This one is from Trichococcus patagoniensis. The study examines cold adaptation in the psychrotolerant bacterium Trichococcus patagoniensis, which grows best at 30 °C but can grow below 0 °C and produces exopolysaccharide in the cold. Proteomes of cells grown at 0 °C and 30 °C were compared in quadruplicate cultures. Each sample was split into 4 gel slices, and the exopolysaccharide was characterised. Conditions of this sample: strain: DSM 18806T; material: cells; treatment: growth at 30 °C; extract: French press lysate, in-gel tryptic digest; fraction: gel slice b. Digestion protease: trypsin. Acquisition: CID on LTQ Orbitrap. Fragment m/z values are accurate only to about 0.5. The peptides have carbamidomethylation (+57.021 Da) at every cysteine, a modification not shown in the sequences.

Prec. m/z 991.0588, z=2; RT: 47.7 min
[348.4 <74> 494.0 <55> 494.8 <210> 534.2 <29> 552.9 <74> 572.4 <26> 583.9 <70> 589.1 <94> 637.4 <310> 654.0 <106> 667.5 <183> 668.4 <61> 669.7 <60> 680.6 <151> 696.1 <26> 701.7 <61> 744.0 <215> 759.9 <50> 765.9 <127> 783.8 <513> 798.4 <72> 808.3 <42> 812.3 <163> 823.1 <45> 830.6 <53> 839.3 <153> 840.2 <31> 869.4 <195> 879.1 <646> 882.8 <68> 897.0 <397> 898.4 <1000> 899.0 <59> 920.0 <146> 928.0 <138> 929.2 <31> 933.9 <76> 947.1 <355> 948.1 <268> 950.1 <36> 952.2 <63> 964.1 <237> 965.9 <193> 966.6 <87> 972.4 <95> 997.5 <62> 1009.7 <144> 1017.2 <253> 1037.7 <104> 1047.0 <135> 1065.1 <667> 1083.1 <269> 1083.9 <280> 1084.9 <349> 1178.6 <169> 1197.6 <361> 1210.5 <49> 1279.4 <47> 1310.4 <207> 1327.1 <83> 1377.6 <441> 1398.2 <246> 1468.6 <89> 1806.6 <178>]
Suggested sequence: AATPTAAAELSVPVLSDVIR
Certainty: confident
PTMs: none
Calculated monoisotopic mass: 1980.0892 Da
Cleavages seen: 8 of 19
Precursor neutral mass: 1980.103 Da
Residues whose order the peaks leave open: T3-A6, A7-E9, P13-V14, S16-R20
Explained peaks: 589.1 -> y5, 869.4 -> y17²⁺ or a10, 898.4 -> y8, 920.0 -> y18²⁺, 997.5 -> y9, 1084.9 -> y10, 1197.6 -> y11, 1279.4 -> b14, 1468.6 -> y14